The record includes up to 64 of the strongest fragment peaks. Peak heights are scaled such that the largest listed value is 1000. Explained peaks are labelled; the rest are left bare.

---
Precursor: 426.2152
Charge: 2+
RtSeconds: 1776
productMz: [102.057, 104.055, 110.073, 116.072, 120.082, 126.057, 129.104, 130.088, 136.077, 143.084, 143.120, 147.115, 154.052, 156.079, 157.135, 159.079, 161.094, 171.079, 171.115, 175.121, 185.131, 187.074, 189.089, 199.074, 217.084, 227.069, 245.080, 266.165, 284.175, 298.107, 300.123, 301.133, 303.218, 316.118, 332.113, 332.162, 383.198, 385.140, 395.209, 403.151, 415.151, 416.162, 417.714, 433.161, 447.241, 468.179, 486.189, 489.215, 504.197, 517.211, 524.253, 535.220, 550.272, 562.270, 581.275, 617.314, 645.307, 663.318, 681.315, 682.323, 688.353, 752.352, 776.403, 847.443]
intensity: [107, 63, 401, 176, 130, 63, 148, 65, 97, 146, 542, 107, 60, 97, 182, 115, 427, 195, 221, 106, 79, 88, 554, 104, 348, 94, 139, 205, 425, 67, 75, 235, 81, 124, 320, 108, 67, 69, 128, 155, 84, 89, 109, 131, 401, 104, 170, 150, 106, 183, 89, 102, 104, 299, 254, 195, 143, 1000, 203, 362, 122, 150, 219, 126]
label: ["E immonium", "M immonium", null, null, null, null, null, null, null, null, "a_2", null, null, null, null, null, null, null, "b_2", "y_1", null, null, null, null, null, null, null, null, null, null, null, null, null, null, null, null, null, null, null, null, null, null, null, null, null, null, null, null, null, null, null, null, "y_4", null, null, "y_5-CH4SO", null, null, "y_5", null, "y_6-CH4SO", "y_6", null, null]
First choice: VAMEM(ox)VR
Conf.: probable, 90%
Competing matches: -
Modified residues: oxidation on M5
Chemical formula: C34H62N10O11S2
Monoisotopic mass: 850.4041 Da
Intensity explained: 15%
Bond coverage: 4 of 6
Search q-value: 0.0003
Neutral mass: 850.416 Da
Likely interfering peptide: TSEDAITDYHK [z=3] - 147.12 (y_1) | 189.09 (b_2) | 284.18 (y_2) | 433.16 (b_4) | 447.24 (y_3) | 504.20 (b_5) | 562.27 (y_4) | 663.32 (y_5) | 776.40 (y_6) | 847.44 (y_7)

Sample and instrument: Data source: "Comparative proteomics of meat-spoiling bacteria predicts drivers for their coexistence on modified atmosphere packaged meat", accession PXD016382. Recorded for this sample: material: bacterial cells; medium: meat simulation medium; time: exponential growth phase. The proteins underwent trypsin digestion. Instrument = Q Exactive HF-X; fragmentation = HCD.